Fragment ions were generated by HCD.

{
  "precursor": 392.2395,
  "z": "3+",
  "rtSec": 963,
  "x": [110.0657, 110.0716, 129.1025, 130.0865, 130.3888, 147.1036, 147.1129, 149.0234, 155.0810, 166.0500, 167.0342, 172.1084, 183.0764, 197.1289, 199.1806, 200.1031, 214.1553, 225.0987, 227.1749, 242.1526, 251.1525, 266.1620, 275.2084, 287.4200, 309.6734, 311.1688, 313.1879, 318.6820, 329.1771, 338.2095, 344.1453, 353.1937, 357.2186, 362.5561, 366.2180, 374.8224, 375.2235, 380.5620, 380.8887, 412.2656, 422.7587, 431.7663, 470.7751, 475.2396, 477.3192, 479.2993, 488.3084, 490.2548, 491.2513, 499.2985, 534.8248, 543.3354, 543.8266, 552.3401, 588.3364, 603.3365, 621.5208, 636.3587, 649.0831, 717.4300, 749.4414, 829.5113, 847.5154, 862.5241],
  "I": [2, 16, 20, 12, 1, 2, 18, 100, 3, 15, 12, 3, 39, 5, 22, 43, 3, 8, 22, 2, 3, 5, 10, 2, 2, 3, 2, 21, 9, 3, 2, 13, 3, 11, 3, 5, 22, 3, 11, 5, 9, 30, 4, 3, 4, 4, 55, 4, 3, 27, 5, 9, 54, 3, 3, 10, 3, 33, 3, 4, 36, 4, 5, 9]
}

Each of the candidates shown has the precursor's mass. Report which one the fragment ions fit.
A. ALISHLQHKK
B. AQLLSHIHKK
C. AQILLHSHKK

C, namely AQILLHSHKK. b and y ion matches: 4 for A, 11 for B and 14 for C.

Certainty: 0.99
Ion assignments:
y8^2: 488.3084
y9-17^2: 543.8266
b2: 200.1031
b2-17: 183.0764
y6: 749.4414
y5: 636.3587
y7^2: 431.7663
y4: 499.2985
y6^2: 375.2235
internal-IL-28: 199.1806
internal-IL: 227.1749
y5^2: 318.6820
y1-18: 129.1025
y1: 147.1129
immonium H: 110.0716
internal-SHK: 353.1937
y1-17: 130.0865
y2: 275.2084
y9-18^2: 543.3354
y7: 862.5241
y7-18^2: 422.7587
internal-HS: 225.0987
internal-HK: 266.1620
y3: 412.2656
y8-18^2: 479.2993
internal-HSHK: 490.2548
internal-ILLH: 477.3192
a2: 172.1084
y9^2: 552.3401
y6-18^2: 366.2180
internal-LHSH: 475.2396
internal-LH: 251.1525
y5-18^2: 309.6734
b3: 313.1879